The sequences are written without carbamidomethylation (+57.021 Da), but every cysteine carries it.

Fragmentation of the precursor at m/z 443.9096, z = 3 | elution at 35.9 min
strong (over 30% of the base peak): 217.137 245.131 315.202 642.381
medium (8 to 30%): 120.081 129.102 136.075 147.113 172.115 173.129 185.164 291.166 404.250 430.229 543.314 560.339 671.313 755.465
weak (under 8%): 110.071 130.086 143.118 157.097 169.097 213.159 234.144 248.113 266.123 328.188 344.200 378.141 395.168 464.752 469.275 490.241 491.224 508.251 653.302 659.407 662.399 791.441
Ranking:
1) QHELYVGVLGSK, 0.99
Molecular formula: C60H96N16O18; Calculated mass: 1328.7089 Da; Precursor error: -1.4 ppm; Explained intensity: 47%; Bond coverage: 9 of 11; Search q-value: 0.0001; Source protein: N(G),N(G)-dimethylarginine dimethylaminohydrolase 1 (Ddah1, Q9CWS0); Residues whose order the peaks leave open: Q1-H2, G7-V8
Annotated peaks: H immonium 110.071 | y1-H2O 129.102 | y1-NH3 130.086 | Y immonium 136.075 | y1 147.113 | internal VG 157.097 | internal VL-CO 185.164 | internal VL 213.159 | y2 234.144 | b2-H2O 248.113 | b2 266.123 | y3 291.166 | b3-NH3 378.141 | b3 395.168 | y4 404.250 | b4-H2O 490.241 | b4-NH3 491.224 | b4 508.251 | y6-NH3 543.314 | y6 560.339 | y7-NH3 642.381 | b5-H2O 653.302 | y7 659.407 | b5 671.313
Probable second peptide in the scan: MLVIDPAK [z=2] - b2 245.131 | y3 315.202 | b3 344.200 | y4 430.229 | y7 755.465

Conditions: Species listed for the study: Homo sapiens and Mus musculus. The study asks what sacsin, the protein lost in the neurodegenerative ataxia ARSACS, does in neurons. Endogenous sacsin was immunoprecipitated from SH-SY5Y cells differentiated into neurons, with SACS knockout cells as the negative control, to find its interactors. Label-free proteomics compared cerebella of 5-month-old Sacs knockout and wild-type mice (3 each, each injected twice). The sample: strain: C57BL/6; material: cerebellum; genotype: wild type; extract: whole tissue lysate (8 M urea); method: Orbitrap Exploris 480. The protein sample was treated with trypsin for digestion. Fragmentation: HCD.